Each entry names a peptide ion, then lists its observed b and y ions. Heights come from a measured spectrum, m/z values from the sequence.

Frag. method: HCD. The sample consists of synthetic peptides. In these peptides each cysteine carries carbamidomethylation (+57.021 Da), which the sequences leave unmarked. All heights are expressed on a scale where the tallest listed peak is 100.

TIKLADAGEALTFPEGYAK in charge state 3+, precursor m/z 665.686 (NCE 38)
147.113	12 y(1)
215.139	12 b(2)
218.150	13 y(2)
332.669	13 y(6)^2+
343.234	2 b(3)
357.213	2 b(7)^2+
381.213	8 y(3)
385.724	2 b(8)^2+
406.203	2 y(7)^2+
438.235	31 y(4)
450.245	5 b(9)^2+
456.318	7 b(4)
485.764	1 b(10)^2+
527.355	6 b(5)
567.277	12 y(5)
642.382	7 b(6)
664.330	100 y(6)
713.419	5 b(7)
770.441	10 b(8)
811.398	27 y(7)
899.483	16 b(9)
912.446	25 y(8)
970.520	13 b(10)
1025.530	6 y(9)
1083.604	1 b(11)
1096.567	2 y(10)

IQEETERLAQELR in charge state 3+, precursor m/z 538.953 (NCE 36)
175.119	75 y(1)
242.150	30 b(2)
288.203	87 y(2)
371.193	5 b(3)
417.246	9 y(3)
443.267	15 y(7)^2+
507.788	11 y(8)^2+
545.304	11 y(4)
558.312	31 y(9)^2+
616.341	26 y(5)
687.355	100 y(11)^2+
729.425	19 y(6)
751.384	82 y(12)^2+

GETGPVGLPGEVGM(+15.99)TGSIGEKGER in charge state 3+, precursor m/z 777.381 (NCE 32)
175.119	15 y(1)
187.071	10 b(2)
288.119	24 b(3)
338.175	10 y(6)^2+
345.140	16 b(4)
361.183	15 y(3)
438.233	8 y(8)^2+
489.278	20 y(4)
517.267	11 y(10)^2+
541.262	10 b(6)
618.321	7 y(5)
619.296	14 y(12)^2+
668.830	21 y(13)^2+
675.342	44 y(6)
733.351	7 y(14)^2+
761.862	15 y(15)^2+
788.426	16 y(7)
810.388	100 y(16)^2+
875.458	15 y(8)
932.480	35 y(9)
994.484	9 b(11)
1033.527	26 y(10)
1180.563	8 y(11)
1237.584	28 y(12)
1336.653	10 y(13)